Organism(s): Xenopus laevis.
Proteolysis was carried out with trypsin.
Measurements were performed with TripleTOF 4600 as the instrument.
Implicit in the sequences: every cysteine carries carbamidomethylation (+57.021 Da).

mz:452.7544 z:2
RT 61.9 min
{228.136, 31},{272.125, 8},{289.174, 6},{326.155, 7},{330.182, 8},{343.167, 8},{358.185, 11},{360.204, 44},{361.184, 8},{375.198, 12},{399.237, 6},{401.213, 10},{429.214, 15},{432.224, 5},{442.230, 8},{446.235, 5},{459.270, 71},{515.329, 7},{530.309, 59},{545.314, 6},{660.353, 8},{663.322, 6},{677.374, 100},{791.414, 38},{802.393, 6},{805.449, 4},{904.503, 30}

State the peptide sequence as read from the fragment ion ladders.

Precursor at m/z 452.7544 and 2+, hence neutral mass 903.494 Da.

y ladder (C-terminus first), start = water + proton (19.018):
y ion 360.204: +341.186 = a stretch of undetermined residues
y ion 459.270: +99.066 = V
y ion 530.309: +71.039 = A
y ion 677.374: +147.065 = F
y ion 791.414: +114.040 = N
Gap between the last y ion and the whole peptide (MH+): 113.09 = L/I

Reading from the N-terminal end, the b series starts at a proton (1.007):
b2 228.136: +227.129 = a gap that may be A + R, or L/I + N, or Q + V (this step gives no order)
b3 375.198: +147.062 = F
b4 446.235: +71.037 = A
b5 545.314: +99.079 = V
End of the b ladder to MH+ - H2O: 341.18 = a stretch of undetermined residues

Combined: LNFAV(341.186 Da). These steps give only the mass of each gap. Each L may be isoleucine.

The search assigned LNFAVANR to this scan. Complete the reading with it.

341.186 Da is ANR, whose residues add up to 341.181.
Whole peptide: calculated 903.493 Da, measured 903.494.

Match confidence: confident
Fragment matches: 360.204 y3; 459.270 y4; 530.309 y5; 677.374 y6; 791.414 y7; 228.136 b2; 375.198 b3; 446.235 b4; 545.314 b5; 343.167 y3-NH3; 660.353 y6-NH3; 358.185 b3-NH3; 429.214 b4-NH3; 904.503 p; 432.224 int(NFAV)